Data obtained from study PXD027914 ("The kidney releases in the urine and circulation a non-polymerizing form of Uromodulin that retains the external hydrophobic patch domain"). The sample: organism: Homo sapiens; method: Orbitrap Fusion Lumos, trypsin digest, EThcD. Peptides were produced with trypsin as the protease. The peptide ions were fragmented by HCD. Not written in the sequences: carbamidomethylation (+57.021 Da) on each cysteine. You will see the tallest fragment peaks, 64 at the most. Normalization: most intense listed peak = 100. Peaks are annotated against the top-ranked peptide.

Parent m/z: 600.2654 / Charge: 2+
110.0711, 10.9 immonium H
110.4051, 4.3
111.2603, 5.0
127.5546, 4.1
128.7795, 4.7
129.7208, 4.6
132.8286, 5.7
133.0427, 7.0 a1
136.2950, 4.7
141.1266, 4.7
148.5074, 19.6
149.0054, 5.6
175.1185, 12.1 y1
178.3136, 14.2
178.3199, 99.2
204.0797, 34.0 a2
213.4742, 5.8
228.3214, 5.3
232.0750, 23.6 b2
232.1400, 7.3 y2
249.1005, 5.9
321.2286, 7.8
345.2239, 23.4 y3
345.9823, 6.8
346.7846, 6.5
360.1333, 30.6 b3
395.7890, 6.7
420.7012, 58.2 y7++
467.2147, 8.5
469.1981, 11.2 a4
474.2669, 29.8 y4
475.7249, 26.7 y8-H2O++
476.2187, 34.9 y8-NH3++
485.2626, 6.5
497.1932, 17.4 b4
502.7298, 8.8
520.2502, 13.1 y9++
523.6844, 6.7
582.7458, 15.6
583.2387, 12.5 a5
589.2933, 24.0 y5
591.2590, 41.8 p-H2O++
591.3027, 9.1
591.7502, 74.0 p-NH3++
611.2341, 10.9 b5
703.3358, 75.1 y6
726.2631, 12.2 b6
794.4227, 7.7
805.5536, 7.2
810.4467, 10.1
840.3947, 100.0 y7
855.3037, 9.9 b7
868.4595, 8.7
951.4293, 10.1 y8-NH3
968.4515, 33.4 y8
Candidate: CAQHNDELGR
How sure: 99%
Mods: only the fixed ones | Elemental formula: C46H74N18O18S | Calculated monoisotopic mass: 1198.5149 Da | Error: +1.1 ppm | Matched intensity: 71% | Measured neutral mass: 1198.516 Da | Order not fixed by the main ion series: none